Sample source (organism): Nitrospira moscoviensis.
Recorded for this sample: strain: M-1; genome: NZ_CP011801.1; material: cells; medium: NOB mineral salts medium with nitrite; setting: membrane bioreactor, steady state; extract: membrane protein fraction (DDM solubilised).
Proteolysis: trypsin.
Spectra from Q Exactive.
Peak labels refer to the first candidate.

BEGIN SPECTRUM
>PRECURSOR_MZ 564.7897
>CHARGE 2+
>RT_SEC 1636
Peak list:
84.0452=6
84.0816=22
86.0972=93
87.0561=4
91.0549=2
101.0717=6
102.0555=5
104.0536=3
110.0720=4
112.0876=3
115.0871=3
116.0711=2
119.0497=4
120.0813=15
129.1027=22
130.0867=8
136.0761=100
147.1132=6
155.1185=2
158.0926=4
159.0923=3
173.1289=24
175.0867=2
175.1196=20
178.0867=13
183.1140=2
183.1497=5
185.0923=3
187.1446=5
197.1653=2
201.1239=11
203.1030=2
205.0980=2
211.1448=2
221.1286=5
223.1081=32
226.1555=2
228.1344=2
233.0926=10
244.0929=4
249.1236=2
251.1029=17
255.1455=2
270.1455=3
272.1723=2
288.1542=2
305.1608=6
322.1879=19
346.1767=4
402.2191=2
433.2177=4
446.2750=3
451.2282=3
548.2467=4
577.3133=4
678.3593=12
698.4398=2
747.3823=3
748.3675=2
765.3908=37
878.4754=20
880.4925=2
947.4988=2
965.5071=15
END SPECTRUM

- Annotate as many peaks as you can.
  y(1) +R	175.1196
y(2) +F	322.1879
y(3) +E	451.2282
y(6) +SLN	765.3908
y(7) +L	878.4754
y(8) +S	965.5071
b(2) +YS	251.1029
y(1)-NH3	158.0926
y(2)-NH3	305.1608
y(3)-H2O	433.2177
y(4)-NH3	548.2467
y(6)-H2O	747.3823
y(6)-NH3	748.3675
y(8)-H2O	947.4988
b(2)-H2O	233.0926
b(3)-H2O	346.1767
a(2)	223.1081
SL-CO internal	173.1289
SL-H2O internal	183.1140
SL internal	201.1239
LN internal	228.1344
NE internal	244.0929
SLS-H2O internal	270.1455
SLS internal	288.1542
imm E-H2O	84.0452
imm L/I	86.0972
imm N	87.0561
imm E	102.0555
imm R-NH3	112.0876
imm F	120.0813
imm Y	136.0761

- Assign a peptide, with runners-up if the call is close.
  YSLSLNEFR - 0.99

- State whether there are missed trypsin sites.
  The peptide contains none.

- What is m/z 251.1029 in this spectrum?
  Ion: b(2). m/z: 251.1029. Corresponds to the first 2 residues (YS), charge 1+.

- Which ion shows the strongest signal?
  m/z 136.0761 is labelled imm Y, which refers to the immonium ion of tyrosine.

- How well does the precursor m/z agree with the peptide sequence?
  From the calculated m/z, 564.7878, an error of +3.3 ppm follows.